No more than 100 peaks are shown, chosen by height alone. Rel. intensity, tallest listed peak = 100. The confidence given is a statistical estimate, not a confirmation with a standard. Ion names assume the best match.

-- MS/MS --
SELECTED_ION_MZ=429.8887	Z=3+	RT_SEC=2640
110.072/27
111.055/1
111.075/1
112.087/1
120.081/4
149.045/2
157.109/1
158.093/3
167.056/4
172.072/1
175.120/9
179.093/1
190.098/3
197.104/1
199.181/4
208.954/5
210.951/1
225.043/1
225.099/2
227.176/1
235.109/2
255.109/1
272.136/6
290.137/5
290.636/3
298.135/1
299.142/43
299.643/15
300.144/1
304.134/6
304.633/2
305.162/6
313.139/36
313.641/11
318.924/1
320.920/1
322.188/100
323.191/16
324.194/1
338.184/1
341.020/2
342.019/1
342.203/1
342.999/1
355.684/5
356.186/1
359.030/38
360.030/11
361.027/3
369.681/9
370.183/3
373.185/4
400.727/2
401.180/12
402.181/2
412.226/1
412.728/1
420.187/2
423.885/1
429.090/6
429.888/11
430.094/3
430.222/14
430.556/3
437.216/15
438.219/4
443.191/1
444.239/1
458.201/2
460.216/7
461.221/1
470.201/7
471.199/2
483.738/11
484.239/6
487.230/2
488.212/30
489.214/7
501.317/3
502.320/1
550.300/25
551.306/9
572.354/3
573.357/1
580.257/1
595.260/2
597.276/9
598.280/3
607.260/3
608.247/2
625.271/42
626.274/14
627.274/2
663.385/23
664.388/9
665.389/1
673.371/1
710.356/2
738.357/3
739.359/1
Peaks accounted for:
* 175.120 = y1
* 322.188 = y2
* 437.216 = y3
* 550.300 = y4
* 663.385 = y5
* 400.727 = y6++
* 444.239 = y7++
* 272.136 = b2
* 401.180 = b3
* 488.212 = b4
* 625.271 = b5
* 313.139 = b5++
* 738.357 = b6
* 369.681 = b6++
* 483.738 = b8++
* 157.109 = y1-H2O
* 158.093 = y1-NH3
* 305.162 = y2-NH3
* 420.187 = y3-NH3
* 255.109 = b2-NH3
* 470.201 = b4-H2O
* 607.260 = b5-H2O
* 608.247 = b5-NH3
* 304.134 = b5-H2O++
* 373.185 = a3
* 460.216 = a4
* 597.276 = a5
* 710.356 = a6
* 423.885 = precursor-H2O+++
* 429.888 = precursor+++
* 197.104 = SH-CO internal
* 199.181 = LI-CO internal
* 225.099 = SH internal
* 227.176 = LI internal
* 338.184 = SHL internal
* 342.203 = LID internal
* 110.072 = H immonium
* 112.087 = R-NH3 immonium
* 120.081 = F immonium
* 111.075 = H immonium iso1
* 304.633 = b5-H2O++ iso1
* 313.641 = b5++ iso1
* 323.191 = y2 iso1
* 324.194 = y2 iso2
* 370.183 = b6++ iso1
* 402.181 = b3 iso1
* 430.222 = precursor+++ iso1
* 430.556 = precursor+++ iso2
* 438.219 = y3 iso1
* 461.221 = a4 iso1
* 484.239 = b8++ iso1
* 489.214 = b4 iso1
* 551.306 = y4 iso1
* 598.280 = a5 iso1
* 626.274 = b5 iso1
* 627.274 = b5 iso2
* 664.388 = y5 iso1
* 665.389 = y5 iso2
* 739.359 = b6 iso1
Best hit: RN(+0.98)ESHLIDFR (0.99)
Elemental formula: C55H86N18O18
Calculated monoisotopic mass: 1286.6367 Da
Precursor mass error: +5.8 ppm
Matched intensity: 75%
Measured neutral mass: 1286.644 Da

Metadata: Organism of origin: Homo sapiens. Digestion: trypsin. The technique used to fragment the peptides was HCD.